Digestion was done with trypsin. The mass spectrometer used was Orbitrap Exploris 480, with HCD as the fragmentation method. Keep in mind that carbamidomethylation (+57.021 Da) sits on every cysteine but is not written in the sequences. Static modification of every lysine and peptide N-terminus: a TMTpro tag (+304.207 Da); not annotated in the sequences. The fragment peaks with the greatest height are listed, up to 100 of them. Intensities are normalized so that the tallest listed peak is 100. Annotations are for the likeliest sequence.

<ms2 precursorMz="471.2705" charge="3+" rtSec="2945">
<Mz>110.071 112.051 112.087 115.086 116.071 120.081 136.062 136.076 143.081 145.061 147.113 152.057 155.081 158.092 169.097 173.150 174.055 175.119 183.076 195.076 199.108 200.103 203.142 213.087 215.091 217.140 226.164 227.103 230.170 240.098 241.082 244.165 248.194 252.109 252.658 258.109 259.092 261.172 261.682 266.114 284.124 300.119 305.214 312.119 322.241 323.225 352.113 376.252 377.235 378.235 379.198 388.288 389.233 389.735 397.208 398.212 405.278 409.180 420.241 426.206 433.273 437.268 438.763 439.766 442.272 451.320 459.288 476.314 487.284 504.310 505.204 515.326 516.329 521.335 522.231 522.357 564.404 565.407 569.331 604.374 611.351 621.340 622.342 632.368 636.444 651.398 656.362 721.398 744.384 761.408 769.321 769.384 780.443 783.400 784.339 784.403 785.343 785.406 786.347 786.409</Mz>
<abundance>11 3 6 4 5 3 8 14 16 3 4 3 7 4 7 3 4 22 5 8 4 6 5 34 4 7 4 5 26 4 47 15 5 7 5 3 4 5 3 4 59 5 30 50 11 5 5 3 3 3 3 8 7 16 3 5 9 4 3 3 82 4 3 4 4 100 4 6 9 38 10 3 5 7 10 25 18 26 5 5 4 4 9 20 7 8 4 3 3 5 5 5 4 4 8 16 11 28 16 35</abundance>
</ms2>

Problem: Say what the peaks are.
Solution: 451.32 y1; 433.27 b1; 504.31 b2; 305.21 whole tag; 522.36 y2; 632.37 b3; 405.28 a1; 487.28 b2-17; 651.40 y3; 476.31 a2; 604.37 a3; 761.41 b4; 226.16 y1(2+); 780.44 y4; 261.68 y2(2+); 744.38 b4-17

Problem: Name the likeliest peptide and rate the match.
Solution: QAQEEAK (confident, 98%)